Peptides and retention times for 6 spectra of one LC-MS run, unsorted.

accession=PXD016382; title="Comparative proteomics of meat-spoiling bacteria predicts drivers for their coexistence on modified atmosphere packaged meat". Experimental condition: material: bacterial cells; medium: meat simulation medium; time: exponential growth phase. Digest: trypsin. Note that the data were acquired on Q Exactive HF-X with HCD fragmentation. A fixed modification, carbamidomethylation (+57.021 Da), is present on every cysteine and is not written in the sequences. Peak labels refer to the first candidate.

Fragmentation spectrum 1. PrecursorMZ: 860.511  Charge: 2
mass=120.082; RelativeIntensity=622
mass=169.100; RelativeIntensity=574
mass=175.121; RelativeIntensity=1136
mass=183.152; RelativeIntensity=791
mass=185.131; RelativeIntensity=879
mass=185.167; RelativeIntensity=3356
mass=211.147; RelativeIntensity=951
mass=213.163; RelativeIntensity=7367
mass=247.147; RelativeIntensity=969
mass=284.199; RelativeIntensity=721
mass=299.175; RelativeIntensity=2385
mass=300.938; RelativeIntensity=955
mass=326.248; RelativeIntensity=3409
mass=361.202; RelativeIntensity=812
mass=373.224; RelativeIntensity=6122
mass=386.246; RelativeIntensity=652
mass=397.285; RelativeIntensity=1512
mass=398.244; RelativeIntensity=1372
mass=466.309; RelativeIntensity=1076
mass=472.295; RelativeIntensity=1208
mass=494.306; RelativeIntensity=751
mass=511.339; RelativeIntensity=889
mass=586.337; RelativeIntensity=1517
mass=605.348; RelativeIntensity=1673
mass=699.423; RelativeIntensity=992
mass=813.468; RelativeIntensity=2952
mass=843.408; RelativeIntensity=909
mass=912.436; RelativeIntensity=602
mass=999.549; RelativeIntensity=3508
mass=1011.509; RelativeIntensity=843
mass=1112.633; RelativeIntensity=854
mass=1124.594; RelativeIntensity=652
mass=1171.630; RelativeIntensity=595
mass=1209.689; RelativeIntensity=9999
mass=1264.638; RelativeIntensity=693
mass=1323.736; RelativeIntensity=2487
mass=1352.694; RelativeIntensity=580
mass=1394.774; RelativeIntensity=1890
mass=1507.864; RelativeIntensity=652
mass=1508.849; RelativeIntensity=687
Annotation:
175.12 → y1
183.15 → int. PL-CO
185.13 → int. IA
185.17 → a2
211.15 → int. PL
213.16 → b2
299.18 → int. IAN
326.25 → b3
373.22 → y3
397.29 → b4
472.30 → y4
494.31 → b5-NH3
586.34 → y5
605.35 → y10++
699.42 → y6
813.47 → y7
999.55 → y8
1112.63 → y9
1209.69 → y10
1323.74 → y11
1394.77 → y12
1507.86 → y13
Best match: VIIANPLWNLNVPTR [0.99]
Eluted at 60.6 min

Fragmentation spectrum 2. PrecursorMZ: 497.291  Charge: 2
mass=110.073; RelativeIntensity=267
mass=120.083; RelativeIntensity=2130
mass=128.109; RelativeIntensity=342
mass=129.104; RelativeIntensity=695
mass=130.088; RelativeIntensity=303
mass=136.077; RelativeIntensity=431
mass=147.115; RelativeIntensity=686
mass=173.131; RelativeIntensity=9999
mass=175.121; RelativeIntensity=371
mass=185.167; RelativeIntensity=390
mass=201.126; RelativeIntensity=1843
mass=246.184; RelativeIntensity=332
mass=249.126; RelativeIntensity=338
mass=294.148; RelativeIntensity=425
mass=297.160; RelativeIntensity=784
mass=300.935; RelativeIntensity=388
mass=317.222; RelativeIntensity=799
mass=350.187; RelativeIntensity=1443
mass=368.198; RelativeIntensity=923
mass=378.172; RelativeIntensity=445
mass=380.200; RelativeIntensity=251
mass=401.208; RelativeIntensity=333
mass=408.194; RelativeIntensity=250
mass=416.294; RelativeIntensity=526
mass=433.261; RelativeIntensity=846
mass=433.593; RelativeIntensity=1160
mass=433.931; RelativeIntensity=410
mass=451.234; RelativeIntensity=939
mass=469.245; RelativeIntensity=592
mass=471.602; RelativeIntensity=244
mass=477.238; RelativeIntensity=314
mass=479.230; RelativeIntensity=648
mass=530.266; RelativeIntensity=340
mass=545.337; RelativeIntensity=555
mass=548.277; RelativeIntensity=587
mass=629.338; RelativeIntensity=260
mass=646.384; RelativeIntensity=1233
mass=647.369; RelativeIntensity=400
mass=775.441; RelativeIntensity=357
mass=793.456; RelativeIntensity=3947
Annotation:
120.08 → immonium F
129.10 → y1-H2O
130.09 → y1-NH3
147.12 → y1
173.13 → a2
201.13 → b2
246.18 → y2
249.13 → int. FT
317.22 → y3
378.17 → int. FTE
401.21 → int. TEVA
416.29 → y4
477.24 → int. FTEV
545.34 → y5
646.38 → y6
775.44 → y7-H2O
793.46 → y7
Best match: SIFTEVAVK [0.99]
Eluted at 48.8 min

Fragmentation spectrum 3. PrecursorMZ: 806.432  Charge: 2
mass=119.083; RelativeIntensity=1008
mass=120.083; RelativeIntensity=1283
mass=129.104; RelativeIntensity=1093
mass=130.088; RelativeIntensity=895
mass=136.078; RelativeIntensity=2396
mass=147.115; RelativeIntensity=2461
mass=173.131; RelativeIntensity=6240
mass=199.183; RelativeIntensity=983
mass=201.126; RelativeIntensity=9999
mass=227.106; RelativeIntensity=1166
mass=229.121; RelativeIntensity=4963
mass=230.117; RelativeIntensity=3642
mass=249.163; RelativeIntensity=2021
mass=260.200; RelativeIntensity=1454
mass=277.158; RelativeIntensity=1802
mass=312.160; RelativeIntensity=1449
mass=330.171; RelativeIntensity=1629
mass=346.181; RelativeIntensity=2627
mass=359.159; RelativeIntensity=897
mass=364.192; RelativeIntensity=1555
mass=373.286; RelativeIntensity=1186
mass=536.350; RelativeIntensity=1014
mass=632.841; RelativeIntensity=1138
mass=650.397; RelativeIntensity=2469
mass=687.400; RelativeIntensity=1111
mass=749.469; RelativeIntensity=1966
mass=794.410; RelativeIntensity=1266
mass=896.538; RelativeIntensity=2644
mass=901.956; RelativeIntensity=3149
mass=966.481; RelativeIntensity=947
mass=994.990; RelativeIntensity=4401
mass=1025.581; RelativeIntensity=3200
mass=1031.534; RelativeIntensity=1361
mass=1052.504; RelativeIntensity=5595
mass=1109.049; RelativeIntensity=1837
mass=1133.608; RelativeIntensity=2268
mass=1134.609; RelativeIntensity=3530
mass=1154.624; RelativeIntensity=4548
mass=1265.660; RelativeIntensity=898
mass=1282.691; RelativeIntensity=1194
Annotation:
120.08 → immonium F
129.10 → y1-H2O
130.09 → y1-NH3
136.08 → immonium Y
147.12 → y1
201.13 → a2
229.12 → b2
230.12 → int. TQ
249.16 → int. YL-CO
260.20 → y2
277.16 → int. YL
312.16 → b3-H2O
330.17 → b3
359.16 → int. TQE
373.29 → y3
536.35 → y4
632.84 → y10-H2O++
650.40 → y5
749.47 → y6
896.54 → y7
1025.58 → y8
1154.62 → y9
1265.66 → y10-NH3
1282.69 → y10
Best match: DLTQEEFVNYLIK [0.99]
Eluted at 60.3 min

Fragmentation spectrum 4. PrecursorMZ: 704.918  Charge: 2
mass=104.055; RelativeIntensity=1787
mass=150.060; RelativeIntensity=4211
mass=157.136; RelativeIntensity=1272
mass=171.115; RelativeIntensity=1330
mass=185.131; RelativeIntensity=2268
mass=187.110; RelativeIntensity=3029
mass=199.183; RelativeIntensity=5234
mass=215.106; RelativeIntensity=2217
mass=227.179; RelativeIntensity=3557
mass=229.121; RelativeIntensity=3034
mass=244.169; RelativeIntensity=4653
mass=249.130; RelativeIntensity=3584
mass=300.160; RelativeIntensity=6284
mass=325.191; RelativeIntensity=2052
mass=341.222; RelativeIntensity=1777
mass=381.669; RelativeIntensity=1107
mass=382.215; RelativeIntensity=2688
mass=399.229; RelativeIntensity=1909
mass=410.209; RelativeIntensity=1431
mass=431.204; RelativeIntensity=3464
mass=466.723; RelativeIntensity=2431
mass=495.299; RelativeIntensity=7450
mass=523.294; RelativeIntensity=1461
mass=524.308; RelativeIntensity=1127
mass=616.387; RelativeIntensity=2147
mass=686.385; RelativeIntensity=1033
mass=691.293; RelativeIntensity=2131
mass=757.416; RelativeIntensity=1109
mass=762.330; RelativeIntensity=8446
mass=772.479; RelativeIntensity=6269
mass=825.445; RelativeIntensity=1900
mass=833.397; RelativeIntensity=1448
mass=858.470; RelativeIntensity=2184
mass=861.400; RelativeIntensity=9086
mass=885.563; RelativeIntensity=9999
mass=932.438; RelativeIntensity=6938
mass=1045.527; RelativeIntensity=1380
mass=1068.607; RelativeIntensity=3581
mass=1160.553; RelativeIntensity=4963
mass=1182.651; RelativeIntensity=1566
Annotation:
199.18 → a2
227.18 → b2
244.17 → y2
341.22 → b3
686.39 → y6
757.42 → y7
858.47 → y8
1068.61 → y10
1182.65 → y11
Best match: LINPLTAVDLDPK [0.99]
Likely co-fragmented peptide: AHGFDYAVALDVM (2+, m/z 704.84): y1 150.06, y2 249.13, b6 691.29, b7 762.33, b8 861.40, b9 932.44, b10 1045.53, b11 1160.55
Eluted at 58.7 min

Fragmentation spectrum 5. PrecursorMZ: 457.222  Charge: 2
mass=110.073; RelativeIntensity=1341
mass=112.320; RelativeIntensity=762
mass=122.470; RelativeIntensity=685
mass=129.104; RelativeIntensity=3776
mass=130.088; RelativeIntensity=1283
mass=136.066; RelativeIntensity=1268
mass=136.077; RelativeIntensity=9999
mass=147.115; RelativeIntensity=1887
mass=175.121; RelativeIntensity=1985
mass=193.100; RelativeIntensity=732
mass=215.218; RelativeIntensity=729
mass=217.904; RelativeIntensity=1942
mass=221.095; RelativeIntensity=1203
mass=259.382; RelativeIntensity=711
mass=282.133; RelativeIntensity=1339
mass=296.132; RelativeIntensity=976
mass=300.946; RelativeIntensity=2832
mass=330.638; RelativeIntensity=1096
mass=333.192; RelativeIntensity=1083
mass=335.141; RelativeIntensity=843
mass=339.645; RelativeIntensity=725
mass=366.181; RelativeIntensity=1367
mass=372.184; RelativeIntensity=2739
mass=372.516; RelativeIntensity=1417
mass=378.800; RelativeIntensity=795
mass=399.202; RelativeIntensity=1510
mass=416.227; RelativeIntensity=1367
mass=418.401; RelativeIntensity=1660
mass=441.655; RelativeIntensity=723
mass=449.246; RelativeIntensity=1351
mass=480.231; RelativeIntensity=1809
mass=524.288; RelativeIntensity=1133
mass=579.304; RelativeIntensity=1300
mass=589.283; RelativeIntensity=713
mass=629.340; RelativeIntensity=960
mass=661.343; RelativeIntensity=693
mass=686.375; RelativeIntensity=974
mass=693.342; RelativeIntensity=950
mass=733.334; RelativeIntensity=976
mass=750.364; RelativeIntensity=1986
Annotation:
136.08 → immonium Y
175.12 → y1
193.10 → a2
221.10 → b2
333.19 → y3
335.14 → b3
480.23 → y4
579.30 → y5
693.34 → y6
733.33 → y7-NH3
750.36 → y7
Best match: YGNVM(ox)ASR [0.99]
Eluted at 25.0 min

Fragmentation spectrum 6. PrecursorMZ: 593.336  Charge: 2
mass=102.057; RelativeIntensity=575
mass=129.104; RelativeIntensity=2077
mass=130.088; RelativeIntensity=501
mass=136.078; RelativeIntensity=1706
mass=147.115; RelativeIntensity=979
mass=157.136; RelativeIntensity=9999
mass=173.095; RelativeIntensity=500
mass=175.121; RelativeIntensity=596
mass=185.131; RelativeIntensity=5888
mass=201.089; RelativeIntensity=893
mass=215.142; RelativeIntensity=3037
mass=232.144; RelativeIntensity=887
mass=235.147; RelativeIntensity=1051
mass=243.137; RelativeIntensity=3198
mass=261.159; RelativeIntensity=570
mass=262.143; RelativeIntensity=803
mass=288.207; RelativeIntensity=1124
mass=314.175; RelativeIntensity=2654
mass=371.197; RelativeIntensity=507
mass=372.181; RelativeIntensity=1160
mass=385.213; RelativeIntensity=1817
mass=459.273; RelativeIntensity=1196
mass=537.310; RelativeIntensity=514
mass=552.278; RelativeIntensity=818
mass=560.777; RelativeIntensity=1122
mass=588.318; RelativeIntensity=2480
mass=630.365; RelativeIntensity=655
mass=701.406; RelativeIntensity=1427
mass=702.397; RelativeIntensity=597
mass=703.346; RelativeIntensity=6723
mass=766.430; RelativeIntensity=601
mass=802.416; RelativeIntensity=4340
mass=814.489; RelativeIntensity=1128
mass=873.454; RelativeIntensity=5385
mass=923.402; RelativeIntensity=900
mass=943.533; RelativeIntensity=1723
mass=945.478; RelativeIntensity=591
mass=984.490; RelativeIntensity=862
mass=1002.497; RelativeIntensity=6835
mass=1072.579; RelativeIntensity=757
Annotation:
102.06 → immonium E
129.10 → y1-H2O
130.09 → y1-NH3
147.12 → y1
215.14 → a2
243.14 → b2
261.16 → y2
372.18 → b3
630.37 → y5
701.41 → y6
814.49 → y7
943.53 → y8
1072.58 → y9
Best match: IEELAQQLNK [0.99]
Eluted at 38.8 min